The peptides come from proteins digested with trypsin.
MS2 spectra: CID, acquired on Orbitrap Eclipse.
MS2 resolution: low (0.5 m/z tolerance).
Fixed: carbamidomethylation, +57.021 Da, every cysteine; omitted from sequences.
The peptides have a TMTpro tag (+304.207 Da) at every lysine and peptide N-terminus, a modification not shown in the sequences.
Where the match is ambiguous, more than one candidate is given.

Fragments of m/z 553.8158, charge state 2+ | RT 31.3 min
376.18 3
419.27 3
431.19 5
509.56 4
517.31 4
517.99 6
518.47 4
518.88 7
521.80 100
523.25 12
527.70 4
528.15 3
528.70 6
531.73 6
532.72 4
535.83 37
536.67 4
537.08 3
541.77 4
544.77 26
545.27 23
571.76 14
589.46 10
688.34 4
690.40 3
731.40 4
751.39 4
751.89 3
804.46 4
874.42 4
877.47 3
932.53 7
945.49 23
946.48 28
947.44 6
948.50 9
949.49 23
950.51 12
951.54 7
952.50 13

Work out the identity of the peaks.
y7 688.34
b1 +N 419.27
b3 +AV 589.46
b4 +T 690.40
b5 +N 804.46
b7 +GA 932.53
p-H2O²⁺ 544.77

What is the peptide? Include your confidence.
NAVTNGAR (confident, 99%)

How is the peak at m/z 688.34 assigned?
The ion at m/z 688.34 is y7, corresponding to the last 7 residues (AVTNGAR), charge 1+.

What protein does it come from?
chitinase (KY5_0983, A0A291Q2N5), residues 211 to 218.

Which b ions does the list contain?
b1, b3, b4, b5 and b7.

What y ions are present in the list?
y7.